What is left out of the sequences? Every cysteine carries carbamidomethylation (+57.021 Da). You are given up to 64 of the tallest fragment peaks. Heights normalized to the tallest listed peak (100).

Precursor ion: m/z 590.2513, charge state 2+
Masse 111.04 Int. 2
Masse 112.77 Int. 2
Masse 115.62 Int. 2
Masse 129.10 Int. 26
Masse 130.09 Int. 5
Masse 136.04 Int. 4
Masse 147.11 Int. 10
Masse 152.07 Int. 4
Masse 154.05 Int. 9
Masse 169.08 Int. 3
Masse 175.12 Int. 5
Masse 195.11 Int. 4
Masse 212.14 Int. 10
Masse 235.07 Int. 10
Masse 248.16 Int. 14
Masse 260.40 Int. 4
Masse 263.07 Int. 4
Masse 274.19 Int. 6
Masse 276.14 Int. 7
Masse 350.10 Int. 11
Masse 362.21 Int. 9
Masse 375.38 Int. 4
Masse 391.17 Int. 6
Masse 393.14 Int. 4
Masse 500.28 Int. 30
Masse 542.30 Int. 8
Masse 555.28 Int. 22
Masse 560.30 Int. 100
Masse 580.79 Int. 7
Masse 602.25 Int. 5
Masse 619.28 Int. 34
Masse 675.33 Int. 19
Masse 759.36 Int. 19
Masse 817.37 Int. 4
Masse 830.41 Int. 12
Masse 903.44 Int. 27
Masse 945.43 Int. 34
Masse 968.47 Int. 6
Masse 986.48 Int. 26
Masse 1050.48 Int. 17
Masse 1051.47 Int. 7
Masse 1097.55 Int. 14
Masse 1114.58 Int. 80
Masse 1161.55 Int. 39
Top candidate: SM[Oxidation]DAGSDPEVR
ID confidence: 99%
Modifications: oxidation on M2; Precursor error: +0.6 ppm; Intensity explained: 19%; Precursor neutral mass: 1178.488 Da
Marked peaks: 175.12 is y1, 274.19 is y2, 500.28 is y4, 759.36 is y7, 830.41 is y8, 945.43 is y9, 235.07 is b2, 350.10 is b3

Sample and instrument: Sample organism: Drosophila melanogaster. The study identifies proteins that bind Vha68-3 in Drosophila S2 cells. HA-tagged Vha68-3 was expressed and immunoprecipitated with anti-HA beads, and bound proteins were identified by label-free LC-MS/MS and compared with a control immunoprecipitation. HA-tag immunoprecipitation from transfected S2 cells; SDS-PAGE, in-gel trypsin digestion, StageTip desalting; Easy-nLC 1200 C18 nanoLC, Orbitrap Fusion Lumos DDA with HCD; label-free quantification. Sample details: strain: S2 cell line; material: cells; extract: anti-HA immunoprecipitate, in-gel digest. The proteins underwent trypsin digestion. Instrument | Orbitrap Fusion Lumos. Fragment m/z values are singly charged equivalents where a charge could be assigned, and as recorded otherwise.